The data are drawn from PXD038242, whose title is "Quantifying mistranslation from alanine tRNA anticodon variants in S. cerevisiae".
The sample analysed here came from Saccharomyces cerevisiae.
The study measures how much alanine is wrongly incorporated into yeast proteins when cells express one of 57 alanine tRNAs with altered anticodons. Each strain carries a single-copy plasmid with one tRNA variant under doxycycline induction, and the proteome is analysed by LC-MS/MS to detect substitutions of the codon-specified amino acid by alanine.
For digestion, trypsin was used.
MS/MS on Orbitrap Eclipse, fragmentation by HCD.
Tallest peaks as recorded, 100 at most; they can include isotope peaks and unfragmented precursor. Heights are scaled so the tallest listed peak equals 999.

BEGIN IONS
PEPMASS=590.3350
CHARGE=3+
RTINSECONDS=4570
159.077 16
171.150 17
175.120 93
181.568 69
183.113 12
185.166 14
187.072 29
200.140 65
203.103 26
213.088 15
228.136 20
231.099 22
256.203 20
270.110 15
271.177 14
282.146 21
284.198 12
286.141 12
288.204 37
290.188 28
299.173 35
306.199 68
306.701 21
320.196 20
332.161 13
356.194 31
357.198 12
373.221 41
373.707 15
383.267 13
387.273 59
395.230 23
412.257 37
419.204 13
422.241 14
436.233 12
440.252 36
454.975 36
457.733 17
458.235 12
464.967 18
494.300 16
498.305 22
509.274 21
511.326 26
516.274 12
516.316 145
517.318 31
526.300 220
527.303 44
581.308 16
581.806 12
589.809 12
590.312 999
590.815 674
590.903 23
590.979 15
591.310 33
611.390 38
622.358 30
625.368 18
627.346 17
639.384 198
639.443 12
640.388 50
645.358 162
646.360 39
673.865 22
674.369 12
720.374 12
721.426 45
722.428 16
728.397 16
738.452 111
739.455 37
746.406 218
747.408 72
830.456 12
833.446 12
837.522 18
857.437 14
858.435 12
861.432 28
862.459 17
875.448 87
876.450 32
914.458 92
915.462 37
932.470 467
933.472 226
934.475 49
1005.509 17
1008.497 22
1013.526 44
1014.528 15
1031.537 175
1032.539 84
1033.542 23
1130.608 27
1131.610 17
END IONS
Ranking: {"NLQK(+42.01)IVVGETEEVLR": "secure"}
Modified residues: acetylation on K4
Precursor mass error: +5.7 ppm
Share of listed intensity explained: 59%
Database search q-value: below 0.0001
Order taken from the database: N1-L2
Peaks accounted for: 175.120 y1 +R | 288.204 y2 +L | 387.273 y3 +V | 516.316 y4 +E | 645.358 y5 +E | 746.406 y6 +T | 373.707 y6++ | 875.448 y7 +E | 932.470 y8 +G | 1031.537 y9 +V | 516.274 y9++ | 1130.608 y10 +V | 228.136 b2 +NL | 356.194 b3 +Q | 526.300 b4 +K(+42.01) | 639.384 b5 +I | 320.196 b5++ | 738.452 b6 +V | 837.522 b7 +V | 627.346 b11++ | 271.177 y2-NH3 | 498.305 y4-H2O | 728.397 y6-H2O | 857.437 y7-H2O | 914.458 y8-H2O | 457.733 y8-H2O++ | 1013.526 y9-H2O | 509.274 b4-NH3 | 721.426 b6-NH3 | 200.140 a2 | 611.390 a5 | 159.077 internal GE-CO | 187.072 internal GE | 203.103 internal ET-CO | 213.088 internal ET-H2O | 231.099 internal ET | 256.203 internal K(+42.01)I-CO | 284.198 internal K(+42.01)I | 286.141 internal VGE | 299.173 internal QK(+42.01) | 383.267 internal K(+42.01)IV | 412.257 internal LQK(+42.01) | 511.326 internal QK(+42.01)IV | 357.198 b3 M+1 | 458.235 y8-H2O++ M+1 | 517.318 y4 M+1 | 527.303 b4 M+1 | 640.388 b5 M+1 | 646.360 y5 M+1 | 722.428 b6-NH3 M+1 | 739.455 b6 M+1 | 747.408 y6 M+1 | 858.435 y7-H2O M+1 | 876.450 y7 M+1 | 915.462 y8-H2O M+1 | 933.472 y8 M+1 | 934.475 y8 M+2 | 1014.528 y9-H2O M+1 | 1032.539 y9 M+1 | 1033.542 y9 M+2 | 1131.610 y10 M+1